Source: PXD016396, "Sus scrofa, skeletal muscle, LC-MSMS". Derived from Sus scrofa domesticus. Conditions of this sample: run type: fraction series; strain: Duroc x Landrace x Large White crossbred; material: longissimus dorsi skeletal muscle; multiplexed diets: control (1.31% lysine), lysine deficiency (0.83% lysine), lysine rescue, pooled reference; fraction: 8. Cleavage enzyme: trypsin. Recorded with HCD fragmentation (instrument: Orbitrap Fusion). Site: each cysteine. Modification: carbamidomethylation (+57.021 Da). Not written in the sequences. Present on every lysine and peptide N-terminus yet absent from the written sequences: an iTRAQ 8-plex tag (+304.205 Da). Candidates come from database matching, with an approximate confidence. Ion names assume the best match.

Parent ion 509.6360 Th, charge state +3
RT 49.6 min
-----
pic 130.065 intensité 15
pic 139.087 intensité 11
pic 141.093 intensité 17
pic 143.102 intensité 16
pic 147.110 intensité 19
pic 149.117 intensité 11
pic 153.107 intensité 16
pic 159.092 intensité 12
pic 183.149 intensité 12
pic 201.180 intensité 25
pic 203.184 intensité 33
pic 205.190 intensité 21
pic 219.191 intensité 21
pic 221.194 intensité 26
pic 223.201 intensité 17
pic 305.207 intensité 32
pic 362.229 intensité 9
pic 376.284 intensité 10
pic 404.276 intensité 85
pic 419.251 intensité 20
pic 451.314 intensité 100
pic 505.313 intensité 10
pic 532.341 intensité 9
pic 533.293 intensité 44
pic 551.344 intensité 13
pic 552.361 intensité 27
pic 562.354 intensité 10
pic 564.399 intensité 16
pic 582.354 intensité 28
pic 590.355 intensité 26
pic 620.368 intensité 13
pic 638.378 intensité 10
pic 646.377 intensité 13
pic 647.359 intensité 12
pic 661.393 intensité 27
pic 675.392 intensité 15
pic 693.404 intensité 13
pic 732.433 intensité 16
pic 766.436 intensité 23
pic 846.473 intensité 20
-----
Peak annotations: y1 +K 451.314, y2 +M 582.354, b1 +V 404.276, b2 +W 590.355, b3 +A 661.393, b4 +A 732.433, b5 +N 846.473, a1 376.284, a2 562.354, immonium W 159.092
Candidate sequences:
1. VWAANVMK (prob. 0.99)
Molecular formula: C56[13C]14H115N17[15N]2O16S; Mass error: -2.5 ppm; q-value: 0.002; Measured neutral mass: 1525.886 Da; Cleavage: one end was not made by the enzyme